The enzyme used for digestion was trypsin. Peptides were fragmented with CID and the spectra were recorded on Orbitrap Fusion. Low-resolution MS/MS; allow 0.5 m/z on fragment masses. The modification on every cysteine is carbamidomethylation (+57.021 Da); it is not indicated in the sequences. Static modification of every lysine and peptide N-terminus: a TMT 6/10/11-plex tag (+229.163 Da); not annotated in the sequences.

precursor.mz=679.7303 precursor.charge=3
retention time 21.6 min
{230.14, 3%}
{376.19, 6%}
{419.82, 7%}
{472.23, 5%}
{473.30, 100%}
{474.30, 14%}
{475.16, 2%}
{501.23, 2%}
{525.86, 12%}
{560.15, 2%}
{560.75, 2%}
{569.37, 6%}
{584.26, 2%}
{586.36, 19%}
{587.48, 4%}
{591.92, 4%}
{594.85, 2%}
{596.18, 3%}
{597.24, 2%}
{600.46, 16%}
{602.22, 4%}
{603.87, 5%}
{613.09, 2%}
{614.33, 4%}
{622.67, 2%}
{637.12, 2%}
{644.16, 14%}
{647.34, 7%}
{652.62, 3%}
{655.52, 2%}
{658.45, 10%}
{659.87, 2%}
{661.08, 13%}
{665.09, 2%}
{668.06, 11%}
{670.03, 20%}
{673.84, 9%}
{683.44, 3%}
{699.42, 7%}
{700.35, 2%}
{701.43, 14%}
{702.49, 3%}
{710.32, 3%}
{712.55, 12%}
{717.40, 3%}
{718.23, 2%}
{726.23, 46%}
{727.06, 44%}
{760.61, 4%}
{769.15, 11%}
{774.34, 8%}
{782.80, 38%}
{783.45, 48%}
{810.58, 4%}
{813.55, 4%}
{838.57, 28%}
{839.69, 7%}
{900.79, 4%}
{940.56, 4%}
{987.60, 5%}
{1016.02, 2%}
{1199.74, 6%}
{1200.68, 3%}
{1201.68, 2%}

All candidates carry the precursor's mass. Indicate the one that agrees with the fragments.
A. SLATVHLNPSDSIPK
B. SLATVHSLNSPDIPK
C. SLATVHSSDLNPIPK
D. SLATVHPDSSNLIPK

Which one? D, SLATVHPDSSNLIPK. Series b and y, matched ions: 15 for A, 14 for B, 15 for C and 22 for D.

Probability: 0.99
Annotation: 376.19 (y1); 473.30 (y2); 586.36 (y3); 699.42 (y4); 813.55 (y5); 987.60 (y7); 1199.74 (y9); 600.46 (y9^2); 769.15 (y12^2); 602.22 (b4); 701.43 (b5); 838.57 (b6); 419.82 (b6^2); 525.86 (b8^2); 670.03 (b11^2); 726.23 (b12^2); 782.80 (b13^2); 659.87 (y10-18^2); 683.44 (b5-18); 603.87 (b10-18^2); 661.08 (b11-18^2); 717.40 (b12-18^2); 673.84 (parent-18^3); 474.30 (y2+i); 587.48 (y3+i); 700.35 (y4+i); 702.49 (b5+i); 839.69 (b6+i); 1200.68 (y9+i)